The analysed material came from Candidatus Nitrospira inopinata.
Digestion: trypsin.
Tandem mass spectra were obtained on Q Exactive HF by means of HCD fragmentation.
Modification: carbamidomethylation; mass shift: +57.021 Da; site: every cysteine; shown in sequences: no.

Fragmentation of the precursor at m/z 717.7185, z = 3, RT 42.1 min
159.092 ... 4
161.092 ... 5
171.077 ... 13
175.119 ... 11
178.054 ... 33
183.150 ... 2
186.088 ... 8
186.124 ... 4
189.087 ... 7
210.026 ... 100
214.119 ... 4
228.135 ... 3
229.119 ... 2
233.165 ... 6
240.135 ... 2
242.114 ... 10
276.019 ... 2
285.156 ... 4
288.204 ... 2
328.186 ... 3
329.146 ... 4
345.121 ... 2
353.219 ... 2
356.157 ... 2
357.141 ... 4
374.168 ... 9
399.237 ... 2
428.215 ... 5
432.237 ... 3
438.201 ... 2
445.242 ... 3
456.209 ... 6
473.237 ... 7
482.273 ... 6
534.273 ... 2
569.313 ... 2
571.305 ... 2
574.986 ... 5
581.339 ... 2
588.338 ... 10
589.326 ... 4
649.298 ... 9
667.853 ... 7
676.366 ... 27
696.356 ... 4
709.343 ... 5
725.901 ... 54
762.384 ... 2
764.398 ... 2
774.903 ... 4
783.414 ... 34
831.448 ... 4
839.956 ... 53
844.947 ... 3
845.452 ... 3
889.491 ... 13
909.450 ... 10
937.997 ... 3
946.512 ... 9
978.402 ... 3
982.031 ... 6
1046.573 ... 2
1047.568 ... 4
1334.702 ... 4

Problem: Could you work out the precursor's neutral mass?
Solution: 2150.134 Da, i.e. (m/z − 1.00728) × 3.

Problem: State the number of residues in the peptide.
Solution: The peptide is 19 residues long.

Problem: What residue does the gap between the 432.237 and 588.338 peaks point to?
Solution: A difference of 156.101 is observed; it matches arginine (R), residue mass 156.101.

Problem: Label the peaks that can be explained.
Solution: 159.092 -> imm. W, 161.092 -> a2, 171.077 -> b2-H2O, 175.119 -> y1, 186.088 -> internal-AN, 186.124 -> internal-NV-CO, 189.087 -> b2, 214.119 -> internal-NV, 229.119 -> internal-ID, 242.114 -> b3-H2O, 285.156 -> internal-ANV, 328.186 -> internal-VID, 356.157 -> b4-H2O, 357.141 -> b4-NH3, 374.168 -> b4, 432.237 -> y3, 445.242 -> a5, 456.209 -> b5-NH3, 473.237 -> b5, 588.338 -> y4, 667.853 -> y11-NH3++, 676.366 -> y11++, 725.901 -> y12++, 774.903 -> y13-NH3++, 783.414 -> y13++, 831.448 -> y14-NH3++, 839.956 -> y14++, 889.491 -> y15++, 937.997 -> y16-NH3++, 946.512 -> y16++, 982.031 -> y17++, 1334.702 -> y11-NH3

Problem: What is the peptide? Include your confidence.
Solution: STANVIDVPLSTLHDRWAR (confidence 99%)

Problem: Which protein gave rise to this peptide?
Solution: Phosphoribosylformylglycinamidine synthase subunit PurL (purL, A0A0S4KUH1), residues 718 to 736.

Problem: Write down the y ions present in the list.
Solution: y1, y3, y4, y11, y12, y13, y14, y15, y16 and y17.